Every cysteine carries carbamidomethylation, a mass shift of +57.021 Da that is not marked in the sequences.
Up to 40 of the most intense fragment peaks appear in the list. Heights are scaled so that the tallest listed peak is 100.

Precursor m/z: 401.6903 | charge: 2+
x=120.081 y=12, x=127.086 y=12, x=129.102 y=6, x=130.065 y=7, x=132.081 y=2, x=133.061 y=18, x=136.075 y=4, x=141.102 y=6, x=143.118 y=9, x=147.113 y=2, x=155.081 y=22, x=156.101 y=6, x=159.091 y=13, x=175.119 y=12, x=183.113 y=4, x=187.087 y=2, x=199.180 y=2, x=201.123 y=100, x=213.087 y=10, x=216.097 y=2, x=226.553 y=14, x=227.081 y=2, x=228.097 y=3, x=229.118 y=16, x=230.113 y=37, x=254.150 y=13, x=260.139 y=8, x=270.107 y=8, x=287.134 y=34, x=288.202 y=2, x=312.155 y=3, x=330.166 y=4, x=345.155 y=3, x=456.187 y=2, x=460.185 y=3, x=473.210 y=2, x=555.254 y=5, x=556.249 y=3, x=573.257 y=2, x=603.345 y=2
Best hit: DITWGPN
Probability correct: 98%
Chemical formula: C36H51N9O12; Calculated monoisotopic mass: 801.3657 Da; Share of listed intensity explained: 70%; Protein: Amino acid/amide ABC transporter substrate-binding protein, HAAT family (Ferpe_0633, H9UB69); Protein positions: 353-359; Measured neutral mass: 801.366 Da; Cleavage: one end was not made by the enzyme; Residues whose order the peaks leave open: D1-I2
Peak identities: 133.061 -> y1 +N, 230.113 -> y2 +P, 287.134 -> y3 +G, 473.210 -> y4 +W, 229.118 -> b2 +DI, 330.166 -> b3 +T, 213.087 -> y2-NH3, 270.107 -> y3-NH3, 456.187 -> y4-NH3, 556.249 -> y5-H2O, 312.155 -> b3-H2O, 555.254 -> b5-H2O, 201.123 -> a2, 127.086 -> internal-GP-CO, 155.081 -> internal-GP, 345.155 -> internal-TWG, 159.091 -> W immonium

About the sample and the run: Organism: Fervidobacterium pennivorans DSM 9078. Recorded for this sample: strain: DSM 9078; genome: CP003260. Protein cleavage by trypsin. Measurements were performed with Orbitrap Exploris 480 as the instrument.